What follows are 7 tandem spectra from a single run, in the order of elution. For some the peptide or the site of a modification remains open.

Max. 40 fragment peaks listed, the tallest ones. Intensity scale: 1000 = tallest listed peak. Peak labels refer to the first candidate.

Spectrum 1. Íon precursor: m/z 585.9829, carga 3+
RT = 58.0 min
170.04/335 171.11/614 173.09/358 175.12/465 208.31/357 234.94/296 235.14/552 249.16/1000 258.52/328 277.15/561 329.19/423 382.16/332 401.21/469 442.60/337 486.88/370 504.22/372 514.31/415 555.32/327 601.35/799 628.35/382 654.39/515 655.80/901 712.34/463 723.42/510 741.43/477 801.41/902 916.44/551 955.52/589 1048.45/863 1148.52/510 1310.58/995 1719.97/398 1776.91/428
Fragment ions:
y(7): 801.41
y(5): 601.35
b(9): 955.52
y(8): 916.44
b(6): 654.39
b(7)-H2O: 723.42
b(7): 741.43
y(7)++: 401.21
y(1): 175.12
y(4): 514.31
b(5): 555.32
Call: VRIEGVSVDAESGK[Carbamidomethyl]PR (0.60); or something unlisted (0.40)

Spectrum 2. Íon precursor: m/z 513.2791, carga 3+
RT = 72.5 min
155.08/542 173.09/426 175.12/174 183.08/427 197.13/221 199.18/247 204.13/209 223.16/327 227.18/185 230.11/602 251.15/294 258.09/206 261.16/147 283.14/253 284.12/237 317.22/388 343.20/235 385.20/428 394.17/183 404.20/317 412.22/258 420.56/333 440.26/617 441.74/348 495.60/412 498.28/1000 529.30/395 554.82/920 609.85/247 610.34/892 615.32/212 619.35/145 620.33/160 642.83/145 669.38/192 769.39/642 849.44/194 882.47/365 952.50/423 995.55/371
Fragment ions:
y(8)++: 498.28
y(9)++: 554.82
y(10)-NH3++: 610.34
y(6): 769.39
TQ internal: 230.11
y(6)++: 385.20
b(2)-H2O: 183.08
a(2): 173.09
y(3): 317.22
y(8): 995.55
y(7): 882.47
y(7)++: 441.74
IL-CO internal: 199.18
y(10)-H2O++: 609.85
b(3)-H2O: 284.12
TQI internal: 343.20
y(11)++: 669.38
IL internal: 227.18
Call: EATQILIH[Carbamidomethyl]EEGIK (0.35); or EATQILIHE[Carbamidomethyl]EGIK (0.20); or EATQILIHEE[Carbamidomethyl]GIK (0.20); or something unlisted (0.25)

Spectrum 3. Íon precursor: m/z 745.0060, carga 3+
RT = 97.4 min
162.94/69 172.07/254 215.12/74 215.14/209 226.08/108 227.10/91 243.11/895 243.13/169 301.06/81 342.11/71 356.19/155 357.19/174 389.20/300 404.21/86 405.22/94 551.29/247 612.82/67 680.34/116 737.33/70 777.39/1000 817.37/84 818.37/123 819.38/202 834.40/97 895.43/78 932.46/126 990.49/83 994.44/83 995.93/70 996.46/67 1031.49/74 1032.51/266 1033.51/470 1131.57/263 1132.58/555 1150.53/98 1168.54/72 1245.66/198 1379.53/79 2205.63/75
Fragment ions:
y(7): 777.39
y(7)++: 389.20
y(5): 551.29
a(2): 215.14
b(2): 243.13
y(6): 680.34
b(9)-H2O: 1150.53
y(9): 994.44
b(8)-H2O: 990.49
b(9): 1168.54
y(17)++: 995.93
Call: ELIEEH[Carbamidomethyl]SLC[Carbamidomethyl]AGC[Carbamidomethyl]PESAAFR (0.15); or ELIEE[Carbamidomethyl]HSLC[Carbamidomethyl]AGC[Carbamidomethyl]PESAAFR (0.10); or ELIE[Carbamidomethyl]EHSLC[Carbamidomethyl]AGC[Carbamidomethyl]PESAAFR (0.10); or something unlisted (0.65)

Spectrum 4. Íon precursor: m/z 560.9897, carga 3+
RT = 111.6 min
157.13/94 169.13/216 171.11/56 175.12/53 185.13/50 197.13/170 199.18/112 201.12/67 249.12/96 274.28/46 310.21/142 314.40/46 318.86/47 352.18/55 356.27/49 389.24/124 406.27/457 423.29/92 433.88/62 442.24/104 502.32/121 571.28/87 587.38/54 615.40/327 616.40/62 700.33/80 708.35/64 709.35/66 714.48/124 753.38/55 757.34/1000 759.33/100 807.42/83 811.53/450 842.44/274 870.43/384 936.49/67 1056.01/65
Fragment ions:
b(6): 757.34
y(7)++: 406.27
y(7): 811.53
b(7): 870.43
y(5): 615.40
a(7): 842.44
PV-CO internal: 169.13
PV internal: 197.13
LPV internal: 310.21
y(3): 389.24
y(6): 714.48
y(4): 502.32
b(3): 442.24
LPVI internal: 423.29
b(4): 571.28
b(5): 700.33
GL internal: 171.11
Call: [Carbamidomethyl]-RVEEEGLPVIILEK (0.50); or RVE[Carbamidomethyl]EEGLPVIILEK (0.20); or something unlisted (0.30)

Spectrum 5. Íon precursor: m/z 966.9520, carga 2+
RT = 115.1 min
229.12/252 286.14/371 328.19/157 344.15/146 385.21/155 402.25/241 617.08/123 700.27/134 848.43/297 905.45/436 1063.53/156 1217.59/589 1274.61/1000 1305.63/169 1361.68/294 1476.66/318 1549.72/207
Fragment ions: -
Call: none found

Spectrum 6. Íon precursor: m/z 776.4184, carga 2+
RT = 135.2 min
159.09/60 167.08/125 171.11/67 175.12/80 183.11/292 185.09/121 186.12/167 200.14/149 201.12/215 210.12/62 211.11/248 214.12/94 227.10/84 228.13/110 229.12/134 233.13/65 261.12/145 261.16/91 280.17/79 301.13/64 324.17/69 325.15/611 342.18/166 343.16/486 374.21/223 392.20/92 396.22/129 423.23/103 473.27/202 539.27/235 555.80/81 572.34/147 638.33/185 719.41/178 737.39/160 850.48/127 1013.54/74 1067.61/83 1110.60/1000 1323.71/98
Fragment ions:
y(9): 1110.60
b(3)-NH3: 325.15
b(2)-NH3: 211.11
y(4): 539.27
PYI internal: 374.21
VPYI internal: 473.27
y(5): 638.33
PYIVVF internal: 719.41
VN-CO internal: 186.12
b(3): 342.18
y(6): 737.39
a(2): 200.14
PYIVV internal: 572.34
PY internal: 261.12
y(7): 850.48
b(2): 228.13
b(4)-H2O: 423.23
y(11): 1323.71
VN internal: 214.12
y(3): 392.20
y(2): 261.16
y(9)++: 555.80
y(8): 1013.54
b(3)-H2O: 324.17
PY-CO internal: 233.13
b(2)-H2O: 210.12
Call: QVNVPYIVVFMNK as its M+1 isotope (0.90)
Backbone bonds with an ion: 10 of 12

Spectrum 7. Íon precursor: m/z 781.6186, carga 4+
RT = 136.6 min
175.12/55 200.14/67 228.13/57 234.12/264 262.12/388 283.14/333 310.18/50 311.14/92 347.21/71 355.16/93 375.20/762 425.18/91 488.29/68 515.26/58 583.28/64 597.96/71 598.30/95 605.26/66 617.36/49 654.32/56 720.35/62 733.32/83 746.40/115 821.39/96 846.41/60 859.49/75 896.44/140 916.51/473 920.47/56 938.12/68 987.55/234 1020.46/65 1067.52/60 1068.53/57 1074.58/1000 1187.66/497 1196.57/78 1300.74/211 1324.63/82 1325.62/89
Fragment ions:
a(2): 283.14
y(14)++: 896.44
y(6): 821.39
y(14)+++ 13C: 598.30
PEQ internal: 355.16
b(2): 311.14
b(3): 425.18
y(10): 1324.63
y(9): 1196.57
y(14)+++: 597.96
y(4): 583.28
y(5): 720.35
y(7): 920.47
y(2): 310.18
Call: FYNLEGKDFTDPEQIQEFVTHSWYK as its M+2 isotope (0.80); or FYN[Deamidated]LEGKDFTDPEQIQEFVTHSWYK as its M+1 isotope (0.05)

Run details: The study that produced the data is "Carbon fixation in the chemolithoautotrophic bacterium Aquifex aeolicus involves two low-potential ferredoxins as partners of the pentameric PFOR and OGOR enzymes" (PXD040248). This one is from Aquifex aeolicus. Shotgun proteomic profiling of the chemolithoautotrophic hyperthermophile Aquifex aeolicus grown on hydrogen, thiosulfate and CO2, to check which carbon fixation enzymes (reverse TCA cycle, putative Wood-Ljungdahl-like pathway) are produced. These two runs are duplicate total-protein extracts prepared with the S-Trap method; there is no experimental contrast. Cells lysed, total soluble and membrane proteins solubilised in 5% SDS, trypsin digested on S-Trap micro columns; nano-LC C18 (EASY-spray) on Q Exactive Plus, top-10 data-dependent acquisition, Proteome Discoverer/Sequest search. Experimental condition: strain: VF5; material: cells; medium: SME mineral medium with H2/CO2 and thiosulfate; time: late exponential phase; extract: soluble fraction. The protein sample was treated with trypsin for digestion. Frag. method: HCD.